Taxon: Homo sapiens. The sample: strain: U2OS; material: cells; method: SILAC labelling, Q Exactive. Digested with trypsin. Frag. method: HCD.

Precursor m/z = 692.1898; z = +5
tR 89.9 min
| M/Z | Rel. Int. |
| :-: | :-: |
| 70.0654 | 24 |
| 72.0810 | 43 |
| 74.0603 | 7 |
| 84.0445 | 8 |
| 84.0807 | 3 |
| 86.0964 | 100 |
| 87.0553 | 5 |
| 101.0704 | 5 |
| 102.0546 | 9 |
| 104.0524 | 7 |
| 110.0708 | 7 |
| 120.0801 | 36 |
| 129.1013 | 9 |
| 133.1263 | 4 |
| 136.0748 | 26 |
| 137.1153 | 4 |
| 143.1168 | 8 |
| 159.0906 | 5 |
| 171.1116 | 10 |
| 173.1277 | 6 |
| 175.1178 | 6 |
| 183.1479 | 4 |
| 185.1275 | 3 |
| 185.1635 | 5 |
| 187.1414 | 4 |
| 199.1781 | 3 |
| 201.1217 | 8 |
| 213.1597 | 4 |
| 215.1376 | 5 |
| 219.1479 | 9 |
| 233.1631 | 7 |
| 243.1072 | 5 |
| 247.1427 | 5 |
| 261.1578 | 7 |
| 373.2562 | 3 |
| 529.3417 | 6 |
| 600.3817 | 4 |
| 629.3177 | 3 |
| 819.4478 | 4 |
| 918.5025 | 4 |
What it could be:
  LGSTVFVANLDYKVGWKKLKEVFSM(+15.99)AGVVVR (60%)
Annotation: 175.1178 y1; 373.2562 y3; 529.3417 y5; 600.3817 y6; 918.5025 y24 3+; 171.1116 b2; 143.1168 a2; 173.1277 int(TV-CO); 201.1217 int(TV); 219.1479 int(VF-CO); 247.1427 int(VF); 72.0810 immonium V; 74.0603 immonium T; 84.0445 immonium E-H2O; 84.0807 immonium K-NH3; 86.0964 immonium L/I; 87.0553 immonium N; 102.0546 immonium E; 104.0524 immonium M; 120.0801 immonium F; 136.0748 immonium Y; 159.0906 immonium W